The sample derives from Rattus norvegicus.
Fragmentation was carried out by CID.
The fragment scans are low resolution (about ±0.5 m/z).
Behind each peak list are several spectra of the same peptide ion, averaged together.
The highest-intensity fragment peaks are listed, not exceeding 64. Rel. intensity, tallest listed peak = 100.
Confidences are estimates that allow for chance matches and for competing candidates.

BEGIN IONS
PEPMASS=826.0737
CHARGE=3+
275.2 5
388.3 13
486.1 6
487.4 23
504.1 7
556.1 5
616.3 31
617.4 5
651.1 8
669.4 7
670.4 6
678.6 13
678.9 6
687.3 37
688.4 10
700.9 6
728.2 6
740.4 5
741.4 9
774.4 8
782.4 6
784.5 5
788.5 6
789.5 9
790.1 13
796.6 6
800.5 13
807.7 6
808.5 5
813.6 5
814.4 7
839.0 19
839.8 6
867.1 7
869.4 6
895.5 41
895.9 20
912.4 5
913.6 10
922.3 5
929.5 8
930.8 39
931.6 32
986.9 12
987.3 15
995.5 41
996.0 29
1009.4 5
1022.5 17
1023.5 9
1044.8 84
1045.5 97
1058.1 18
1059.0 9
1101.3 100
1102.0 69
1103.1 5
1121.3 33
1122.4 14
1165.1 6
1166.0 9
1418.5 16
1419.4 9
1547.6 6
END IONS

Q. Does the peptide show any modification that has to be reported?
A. Yes, report acetylation on the N-terminus and carbamidomethylation on C2.

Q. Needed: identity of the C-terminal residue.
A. Lysine, K.

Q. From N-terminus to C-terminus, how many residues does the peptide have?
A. The peptide has 21 residues.

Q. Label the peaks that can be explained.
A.
mz,ion
1101.3,b19 2+
1044.8,b18 2+
895.5,b15 2+
995.5,b17 2+
930.8,b16 2+
687.3,y6
1121.3,b9
616.3,y5
487.4,y4
839.0,b14 2+
1022.5,b8
1418.5,b12
987.3,y17 2+
1122.4,b9 isotope
678.6,y12 2+
800.5,y7
388.3,y3
913.6,y16 2+
688.4,y6 isotope
1419.4,b12 isotope
1023.5,b8 isotope
1166.0,b20 2+
929.5,y8
651.1,b5
774.4,b13 2+
504.1,b4
728.2,y13 2+
1547.6,b13
700.9,b12-H2O 2+
486.1,b4-H2O
796.6,y14 2+
617.4,y5 isotope
912.4,y8-NH3
275.2,y2

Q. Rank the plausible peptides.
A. [Acetyl]-AC[Carbamidomethyl]TEFSFHVPSLEELAEVLQK
Certainty: firm

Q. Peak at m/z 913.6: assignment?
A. The m/z 913.6 peak is y16 2+, meaning the last 16 residues (SFHVPSLEELAEVLQK), charge 2+.